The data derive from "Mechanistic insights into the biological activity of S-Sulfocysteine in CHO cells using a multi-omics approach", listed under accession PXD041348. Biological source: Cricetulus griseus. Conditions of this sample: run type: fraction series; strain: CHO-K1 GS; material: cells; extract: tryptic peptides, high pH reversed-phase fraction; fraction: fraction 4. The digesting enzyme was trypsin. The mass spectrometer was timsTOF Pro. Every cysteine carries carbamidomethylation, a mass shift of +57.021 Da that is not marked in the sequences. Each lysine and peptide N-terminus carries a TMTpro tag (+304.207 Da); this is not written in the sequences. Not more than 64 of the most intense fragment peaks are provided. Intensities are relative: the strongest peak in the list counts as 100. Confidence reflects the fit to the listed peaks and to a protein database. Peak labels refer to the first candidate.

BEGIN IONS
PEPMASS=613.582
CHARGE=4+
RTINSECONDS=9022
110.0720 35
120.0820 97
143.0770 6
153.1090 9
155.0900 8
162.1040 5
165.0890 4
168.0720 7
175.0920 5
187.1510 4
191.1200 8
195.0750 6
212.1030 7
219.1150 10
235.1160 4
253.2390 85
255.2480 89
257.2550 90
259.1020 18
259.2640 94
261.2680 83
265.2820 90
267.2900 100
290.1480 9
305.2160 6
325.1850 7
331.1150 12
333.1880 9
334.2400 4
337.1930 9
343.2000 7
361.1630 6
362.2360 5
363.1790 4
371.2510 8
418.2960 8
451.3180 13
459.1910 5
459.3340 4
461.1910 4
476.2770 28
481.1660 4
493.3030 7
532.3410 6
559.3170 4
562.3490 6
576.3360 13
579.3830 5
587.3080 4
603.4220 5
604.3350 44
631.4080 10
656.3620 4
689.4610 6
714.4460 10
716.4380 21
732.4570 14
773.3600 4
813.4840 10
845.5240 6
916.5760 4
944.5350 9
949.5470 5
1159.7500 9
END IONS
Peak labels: 110.0720: imm H; 120.0820: imm F; 290.1480: int(FAA); 305.2160: whole tag; 334.2400: a1; 362.2360: b1; 363.1790: int(PHQ); 451.3180: y1; 476.2770: b2; 562.3490: y2-NH3; 576.3360: a3; 579.3830: y2; 587.3080: b3-NH3; 604.3350: b3; 716.4380: y3; 813.4840: y4; 944.5350: y5
Shortlist:
#1 GNQLQEFAAMLMPHQK [99%]
PTMs: only the fixed ones; Calculated monoisotopic mass: 2450.3060 Da; Intensity explained: 26%; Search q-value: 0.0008; Taxon: Cricetulus griseus; Precursor neutral mass: 2450.299 Da